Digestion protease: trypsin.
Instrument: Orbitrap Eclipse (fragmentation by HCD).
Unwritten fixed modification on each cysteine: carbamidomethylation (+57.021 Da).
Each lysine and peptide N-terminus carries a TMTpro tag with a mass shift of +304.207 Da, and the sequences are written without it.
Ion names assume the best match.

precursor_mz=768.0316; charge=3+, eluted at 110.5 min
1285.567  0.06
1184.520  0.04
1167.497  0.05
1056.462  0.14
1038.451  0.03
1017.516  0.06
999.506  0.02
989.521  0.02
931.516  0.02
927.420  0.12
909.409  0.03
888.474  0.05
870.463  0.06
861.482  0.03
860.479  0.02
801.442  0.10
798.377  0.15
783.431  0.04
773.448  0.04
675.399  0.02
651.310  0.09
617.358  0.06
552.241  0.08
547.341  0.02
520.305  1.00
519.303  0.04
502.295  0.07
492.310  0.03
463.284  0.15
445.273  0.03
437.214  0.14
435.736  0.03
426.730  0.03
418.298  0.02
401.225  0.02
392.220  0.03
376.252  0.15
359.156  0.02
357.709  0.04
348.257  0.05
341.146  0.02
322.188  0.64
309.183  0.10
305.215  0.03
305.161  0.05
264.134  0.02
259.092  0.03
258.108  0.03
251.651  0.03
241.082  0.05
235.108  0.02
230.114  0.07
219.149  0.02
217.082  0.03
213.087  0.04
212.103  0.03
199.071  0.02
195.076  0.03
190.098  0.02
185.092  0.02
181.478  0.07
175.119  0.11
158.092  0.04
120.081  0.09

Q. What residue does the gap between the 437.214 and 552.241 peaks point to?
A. Observed difference: 115.027. Matching residue: aspartate (D). Residue mass: 115.027.

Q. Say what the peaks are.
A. 175.119 is y1, 322.188 is y2, 437.214 is y3, 552.241 is y4, 651.310 is y5, 798.377 is y6, 927.420 is y7, 1056.462 is y8, 1184.520 is y9, 1285.567 is y10, 376.252 is b1, 463.284 is b2, 520.305 is b3, 617.358 is b4, 801.442 is b6, 888.474 is b7, 1017.516 is b8, 158.092 is y1-NH3, 305.161 is y2-NH3, 909.409 is y7-H2O, 1038.451 is y8-H2O, 1167.497 is y9-NH3, 445.273 is b2-H2O, 502.295 is b3-H2O, 783.431 is b6-H2O, 870.463 is b7-H2O, 999.506 is b8-H2O, 348.257 is a1, 492.310 is a3, 773.448 is a6, 860.479 is a7, 989.521 is a8, 185.092 is int PS, 199.071 is int SE-H2O, 212.103 is int TQ-H2O, 217.082 is int SE, 230.114 is int TQ, 241.082 is int EE-H2O, 258.108 is int QE, 259.092 is int EE, 341.146 is int ETQ-H2O, 359.156 is int ETQ, 120.081 is imm(F), 305.215 is tag ion, 861.482 is a7 isotope

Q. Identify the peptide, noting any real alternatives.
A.
#1 ASGPPSSETQEEFVDDFR (confidence 0.99)

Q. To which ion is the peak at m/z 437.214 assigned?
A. m/z 437.214 is y3: the last 3 residues (DFR), charge 1+.